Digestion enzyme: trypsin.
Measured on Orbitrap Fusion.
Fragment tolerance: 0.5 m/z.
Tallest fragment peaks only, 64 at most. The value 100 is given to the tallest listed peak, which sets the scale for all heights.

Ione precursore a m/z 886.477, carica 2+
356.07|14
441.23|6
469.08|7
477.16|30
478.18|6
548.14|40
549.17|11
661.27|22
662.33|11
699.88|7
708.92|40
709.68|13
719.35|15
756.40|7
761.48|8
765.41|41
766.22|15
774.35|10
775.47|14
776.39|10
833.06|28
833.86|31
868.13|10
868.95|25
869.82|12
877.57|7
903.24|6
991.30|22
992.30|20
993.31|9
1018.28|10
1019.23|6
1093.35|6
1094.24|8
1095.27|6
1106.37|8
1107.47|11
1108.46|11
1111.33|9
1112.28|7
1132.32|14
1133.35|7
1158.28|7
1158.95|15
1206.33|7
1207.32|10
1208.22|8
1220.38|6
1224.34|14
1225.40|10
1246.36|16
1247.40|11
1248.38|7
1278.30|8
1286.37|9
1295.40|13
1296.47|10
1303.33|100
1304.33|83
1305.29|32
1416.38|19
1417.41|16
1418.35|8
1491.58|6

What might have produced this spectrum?
1. ELLIGNNDELLATQTK	very strong, 99%

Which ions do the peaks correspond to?
y(12) = 1303.33, y(12) M+1 = 1304.33, y(14)++ = 765.41, y(13)++ = 708.92, y(5) = 548.14, y(4) = 477.16, b(8) = 868.95, y(6) = 661.27, y(13) = 1416.38, y(11) = 1246.36, y(13) M+1 = 1417.41, b(11) = 1224.34, y(10) = 1132.32, b(3) = 356.07, b(12) = 1295.40, b(8) M+1 = 869.82, y(6) M+1 = 662.33, y(11) M+1 = 1247.40, y(5) M+1 = 549.17, b(12) M+1 = 1296.47, y(9) = 1018.28, y(7) = 774.35, b(11)-NH3 = 1207.32, b(11) M+1 = 1225.40, y(12)-NH3 = 1286.37, b(10) = 1111.33, b(10)-NH3 = 1094.24, b(11)-NH3 M+1 = 1208.22, b(12)-NH3 = 1278.30, b(11)-H2O = 1206.33, b(10) M+1 = 1112.28, y(10) M+1 = 1133.35, b(4) = 469.08, a(4) = 441.23, y(9) M+1 = 1019.23, b(10)-NH3 M+1 = 1095.27, b(10)-H2O = 1093.35, y(4) M+1 = 478.18, y(8) = 903.24

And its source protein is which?
NAD(P)-binding domain-containing protein (KP509_09G003700, A0A8T2TXJ9), residues 188 to 203.